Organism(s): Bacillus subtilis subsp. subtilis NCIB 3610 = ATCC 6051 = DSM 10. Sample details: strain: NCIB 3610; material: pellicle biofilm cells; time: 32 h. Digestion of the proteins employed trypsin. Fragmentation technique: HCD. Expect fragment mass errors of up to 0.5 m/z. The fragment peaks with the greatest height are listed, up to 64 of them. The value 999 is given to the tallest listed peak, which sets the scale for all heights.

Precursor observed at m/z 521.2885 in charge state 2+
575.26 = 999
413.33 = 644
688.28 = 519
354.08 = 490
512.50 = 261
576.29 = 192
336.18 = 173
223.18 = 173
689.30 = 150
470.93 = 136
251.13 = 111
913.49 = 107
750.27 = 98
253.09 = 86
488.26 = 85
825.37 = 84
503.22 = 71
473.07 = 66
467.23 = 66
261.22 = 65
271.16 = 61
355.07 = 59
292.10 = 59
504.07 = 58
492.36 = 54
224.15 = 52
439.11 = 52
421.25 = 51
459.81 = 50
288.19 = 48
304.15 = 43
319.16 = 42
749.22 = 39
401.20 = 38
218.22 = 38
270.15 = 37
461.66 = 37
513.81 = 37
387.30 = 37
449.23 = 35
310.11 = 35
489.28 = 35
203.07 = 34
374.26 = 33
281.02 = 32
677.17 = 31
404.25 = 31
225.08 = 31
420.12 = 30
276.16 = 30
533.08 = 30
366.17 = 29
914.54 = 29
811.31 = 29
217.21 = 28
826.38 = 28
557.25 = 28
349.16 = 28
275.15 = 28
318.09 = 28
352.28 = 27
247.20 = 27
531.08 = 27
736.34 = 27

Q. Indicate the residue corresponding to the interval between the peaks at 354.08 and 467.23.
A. A gap of 113.15 fits leucine or isoleucine (L/I), residue mass 113.08.

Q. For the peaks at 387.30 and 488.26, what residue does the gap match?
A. Measured gap 100.96 versus residue mass 101.05: a match to threonine (T).

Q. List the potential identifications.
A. TDHISTVLR
Match confidence: confident

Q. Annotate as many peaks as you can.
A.
- y5, 575.26
- y7²⁺, 413.33
- y6, 688.28
- b3, 354.08
- prec-H2O²⁺, 512.50
- y5 isotope, 576.29
- y6 isotope, 689.30
- y8²⁺, 470.93
- y4, 488.26
- y7, 825.37
- b4, 467.23
- y2-NH3, 271.16
- b3 isotope, 355.07
- y2, 288.19
- y2-H2O, 270.15
- y3, 387.30
- b4-H2O, 449.23
- y4 isotope, 489.28
- y7 isotope, 826.38
- y5-H2O, 557.25
- b7-H2O, 736.34

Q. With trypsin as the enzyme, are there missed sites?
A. The peptide contains none.

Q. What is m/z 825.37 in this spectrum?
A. m/z 825.37: y7, the last 7 residues (HISTVLR), charge 1+.

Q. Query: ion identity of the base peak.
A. The annotation at m/z 575.26 is y5, which stands for the last 5 residues (STVLR), charge 1+.

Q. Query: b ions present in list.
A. b3 and b4.